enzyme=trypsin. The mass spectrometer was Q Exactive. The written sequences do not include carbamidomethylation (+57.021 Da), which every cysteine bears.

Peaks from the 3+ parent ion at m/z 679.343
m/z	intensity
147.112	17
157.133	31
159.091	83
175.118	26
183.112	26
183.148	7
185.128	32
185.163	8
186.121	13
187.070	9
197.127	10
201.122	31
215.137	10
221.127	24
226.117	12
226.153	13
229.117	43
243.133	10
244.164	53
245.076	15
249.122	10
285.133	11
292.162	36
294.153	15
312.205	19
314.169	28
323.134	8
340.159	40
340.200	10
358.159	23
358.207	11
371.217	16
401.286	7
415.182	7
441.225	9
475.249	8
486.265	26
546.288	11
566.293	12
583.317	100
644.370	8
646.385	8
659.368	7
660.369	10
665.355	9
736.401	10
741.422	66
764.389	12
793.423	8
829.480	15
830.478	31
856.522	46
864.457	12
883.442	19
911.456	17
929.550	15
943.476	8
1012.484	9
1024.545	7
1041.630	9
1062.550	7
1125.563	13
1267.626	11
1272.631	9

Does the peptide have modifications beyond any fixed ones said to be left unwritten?
None.

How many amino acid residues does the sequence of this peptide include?
19 residues.

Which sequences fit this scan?
* LDELGVHFIEGGWPGANPK | near certain

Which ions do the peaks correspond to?
147.112 (y1); 244.164 (y2); 358.207 (y3); 486.265 (y5); 583.317 (y6); 292.162 (y6²⁺); 883.442 (y9); 1012.484 (y10); 1125.563 (y11); 1272.631 (y12); 229.117 (b2); 358.159 (b3); 764.389 (b7); 911.456 (b8); 1024.545 (b9); 1267.626 (b12); 226.153 (y2-H2O); 566.293 (y6-NH3); 201.122 (a2); 187.070 (internal EG); 215.137 (internal EL-CO); 226.117 (internal PGA); 243.133 (internal EL); 245.076 (internal DE); 285.133 (internal HF); 294.153 (internal GVH); 340.159 (internal PGAN); 415.182 (internal DELG); 441.225 (internal GVHF); 159.091 (Imm-W)
Likely co-fragmented peptide: MTNTFMLAGESDPQDIIR [z=3] - 175.118 (y1); 401.286 (y3); 644.370 (y5); 741.422 (y6); 943.476 (y8)